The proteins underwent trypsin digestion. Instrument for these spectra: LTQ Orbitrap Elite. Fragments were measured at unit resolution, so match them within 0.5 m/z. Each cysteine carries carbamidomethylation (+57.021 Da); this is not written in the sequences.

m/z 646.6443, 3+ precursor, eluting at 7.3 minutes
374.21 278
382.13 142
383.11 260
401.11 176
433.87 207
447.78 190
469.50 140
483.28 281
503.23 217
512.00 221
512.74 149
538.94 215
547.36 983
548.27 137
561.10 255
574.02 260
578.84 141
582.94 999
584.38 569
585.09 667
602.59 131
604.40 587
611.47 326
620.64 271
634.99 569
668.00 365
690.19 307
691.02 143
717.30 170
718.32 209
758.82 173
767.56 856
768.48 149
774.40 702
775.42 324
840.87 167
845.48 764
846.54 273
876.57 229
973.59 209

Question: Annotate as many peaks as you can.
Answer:
y3+ +AQR	374.21
y4+ +E	503.23
y5+ +T	604.40
y6+ +L	717.30
y7+ +G	774.40
y8+ +A	845.48
y9+ +Q	973.59
y12++ +SHA	634.99
y14++ +HQ	767.56
y15++ +F	840.87
y15+++	561.10
y16++ +A	876.57
b8++	447.78
b9++ +A	483.28
b10++ +Q	547.36
b11++ +A	582.94
b12++ +G	611.47
b13++ +L	668.00
b14++ +T	718.32
y7+ isotope	775.42
y8+ isotope	846.54

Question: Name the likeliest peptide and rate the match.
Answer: GEAFHQSHAQAGLTEAQR - secure

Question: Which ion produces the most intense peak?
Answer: Ion b11++ is the peak at m/z 582.94: the first 11 residues (GEAFHQSHAQA), charge 2+.

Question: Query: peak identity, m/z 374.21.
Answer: That peak, m/z 374.21, is y3+: the last 3 residues (AQR), charge 1+.